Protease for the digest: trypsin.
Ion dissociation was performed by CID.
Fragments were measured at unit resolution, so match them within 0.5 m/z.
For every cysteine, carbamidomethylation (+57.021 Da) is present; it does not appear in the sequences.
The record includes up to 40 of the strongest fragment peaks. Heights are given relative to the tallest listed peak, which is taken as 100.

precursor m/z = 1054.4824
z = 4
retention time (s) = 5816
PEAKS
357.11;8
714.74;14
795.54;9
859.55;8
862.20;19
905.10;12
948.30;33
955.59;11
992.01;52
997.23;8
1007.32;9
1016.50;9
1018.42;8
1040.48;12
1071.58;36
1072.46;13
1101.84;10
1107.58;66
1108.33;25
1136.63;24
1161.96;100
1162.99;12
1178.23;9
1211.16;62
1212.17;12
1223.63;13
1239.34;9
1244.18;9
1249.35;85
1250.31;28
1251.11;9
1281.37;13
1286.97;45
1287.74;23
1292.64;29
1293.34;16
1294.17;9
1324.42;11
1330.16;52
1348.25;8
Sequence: LNEIDFYEAFMEEPMTIPDKPN[+0.9840]SEEEIVSFVEEHR, fair
Observed mass: 4213.900 Da
Ion assignments:
357.11	b3
714.74	y18^3
795.54	y13^2
862.20	y22^3
948.30	y24^3
992.01	y25^3
1071.58	y18^2
1107.58	y28^3
1161.96	y29^3
1211.16	y30^3
1244.18	y21^2
1249.35	y31^3
1286.97	y32^3
1292.64	y22^2
1330.16	y33^3
1348.25	b23-H2O^2 or y23-H2O^2